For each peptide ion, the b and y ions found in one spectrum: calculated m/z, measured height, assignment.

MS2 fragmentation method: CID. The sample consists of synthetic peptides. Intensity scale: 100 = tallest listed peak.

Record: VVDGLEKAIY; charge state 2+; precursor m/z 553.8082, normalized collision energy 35
(925.535,100) b9+, (908.472,28) y8+, (812.451,33) b8+, (793.445,6) y7+, (741.414,3) b7+, (736.424,1) y6+,
(623.340,11) y5+, (613.319,4) b6+, (494.297,4) y4+, (484.277,6) b5+, (463.271,14) b9++, (454.740,2) y8++,
(406.729,5) b8++, (371.193,2) b4+, (314.171,3) b3+, (295.165,8) y2+, (199.144,5) b2+, (182.081,29) y1+

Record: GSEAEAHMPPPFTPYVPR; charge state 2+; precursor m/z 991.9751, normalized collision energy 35
(1711.778,2) b16+, (1438.730,3) y12+, (1352.594,3) b13+, (1301.671,11) y11+, (1170.631,100) y10+, (1073.578,5) y9+,
(976.525,1) y8+, (910.372,3) b9+, (813.320,55) b8+, (732.404,2) y6+, (719.869,2) y12++, (682.279,8) b7+,
(631.356,4) y5+, (585.819,2) y10++

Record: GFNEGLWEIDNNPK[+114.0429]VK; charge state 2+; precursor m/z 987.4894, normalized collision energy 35
(1827.866,8) b15+, (1728.798,6) b14+, (1655.839,2) y13+, (1526.796,15) y12+, (1469.775,8) y11+, (1389.607,17) b12+,
(1356.691,91) y10+, (1275.564,6) b11+, (1170.611,86) y9+, (1161.521,12) b10+, (1046.494,17) b9+, (1041.569,72) y8+,
(958.979,2) y15++, (933.410,17) b8+, (928.485,100) y7+, (914.437,8) b15++, (885.444,11) y14++, (864.902,3) b14++,
(828.423,10) y13++, (813.458,48) y6+, (804.367,18) b7+, (763.902,7) y12++, (735.391,1) y11++, (699.415,19) y5+,
(678.849,2) y10++, (618.288,11) b6+, (585.372,63) y4+, (505.204,4) b5+, (488.319,6) y3+, (448.183,3) b4+,
(319.140,1) b3+